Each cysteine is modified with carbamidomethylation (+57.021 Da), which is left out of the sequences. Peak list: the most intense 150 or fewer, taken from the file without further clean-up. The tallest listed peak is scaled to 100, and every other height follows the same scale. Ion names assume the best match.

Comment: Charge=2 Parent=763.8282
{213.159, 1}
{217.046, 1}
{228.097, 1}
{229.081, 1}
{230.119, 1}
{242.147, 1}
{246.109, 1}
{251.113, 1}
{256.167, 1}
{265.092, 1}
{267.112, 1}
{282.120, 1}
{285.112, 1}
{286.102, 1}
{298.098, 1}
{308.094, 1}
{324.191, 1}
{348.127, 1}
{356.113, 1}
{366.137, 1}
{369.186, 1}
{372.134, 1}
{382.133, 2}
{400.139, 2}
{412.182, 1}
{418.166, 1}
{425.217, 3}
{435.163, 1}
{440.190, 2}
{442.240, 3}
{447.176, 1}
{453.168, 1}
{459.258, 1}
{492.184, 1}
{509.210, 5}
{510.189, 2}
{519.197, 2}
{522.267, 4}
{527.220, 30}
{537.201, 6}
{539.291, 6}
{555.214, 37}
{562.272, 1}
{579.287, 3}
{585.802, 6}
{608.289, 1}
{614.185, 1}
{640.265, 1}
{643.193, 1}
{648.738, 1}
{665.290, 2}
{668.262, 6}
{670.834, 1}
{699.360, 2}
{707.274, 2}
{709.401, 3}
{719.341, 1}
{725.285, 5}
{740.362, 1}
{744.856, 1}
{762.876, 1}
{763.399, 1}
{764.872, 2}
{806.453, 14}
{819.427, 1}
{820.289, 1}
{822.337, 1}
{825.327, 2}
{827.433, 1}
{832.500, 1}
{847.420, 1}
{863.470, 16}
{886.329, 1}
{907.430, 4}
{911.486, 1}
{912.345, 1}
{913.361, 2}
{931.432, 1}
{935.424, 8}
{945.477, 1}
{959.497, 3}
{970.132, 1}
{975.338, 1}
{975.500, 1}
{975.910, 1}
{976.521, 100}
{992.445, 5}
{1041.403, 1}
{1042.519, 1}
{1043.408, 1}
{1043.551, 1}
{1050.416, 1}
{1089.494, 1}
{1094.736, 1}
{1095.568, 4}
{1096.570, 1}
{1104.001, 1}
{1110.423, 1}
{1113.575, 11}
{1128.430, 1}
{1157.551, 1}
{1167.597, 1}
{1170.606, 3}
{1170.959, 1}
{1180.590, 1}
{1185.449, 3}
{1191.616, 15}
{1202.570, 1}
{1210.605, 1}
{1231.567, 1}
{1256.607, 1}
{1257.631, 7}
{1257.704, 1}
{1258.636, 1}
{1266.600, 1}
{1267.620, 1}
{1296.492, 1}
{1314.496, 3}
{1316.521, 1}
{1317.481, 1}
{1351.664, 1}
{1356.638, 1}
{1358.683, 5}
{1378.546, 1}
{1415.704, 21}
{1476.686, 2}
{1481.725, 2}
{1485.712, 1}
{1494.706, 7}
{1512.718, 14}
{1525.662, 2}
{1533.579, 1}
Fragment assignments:
665.290: y6
825.327: y7 +C
912.345: y8 +S
1041.403: y9 +E
1128.430: y10 +S
1185.449: y11 +G
1314.496: y12 +E
707.274: y13^2 +V
213.159: b2 +IV
1110.423: y10-H2O
1296.492: y12-H2O
648.738: y12-H2O^2
324.191: b3-H2O
Matches:
1. IVEGSESCDCGSVK	90%
Calculated monoisotopic mass: 1525.6389 Da
Backbone bonds with an ion: 8 of 13
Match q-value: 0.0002
Protein match: Predicted gene 4787 (Gm4787, B2RUD9)
Species: Mus musculus
Measured neutral mass: 1525.642 Da
Residues the ladder does not order: D9-K14

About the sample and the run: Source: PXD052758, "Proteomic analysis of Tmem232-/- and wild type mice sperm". The biological material was derived from Mus musculus. The sample: material: sperm from caudal epididymis; time: 8 weeks old; multiplexed genotypes: Tmem232 knockout and wild type. Peptides were generated by digestion with trypsin. The peptides were measured on timsTOF Pro. The software merged each recognised isotope cluster into one peak at charge 1.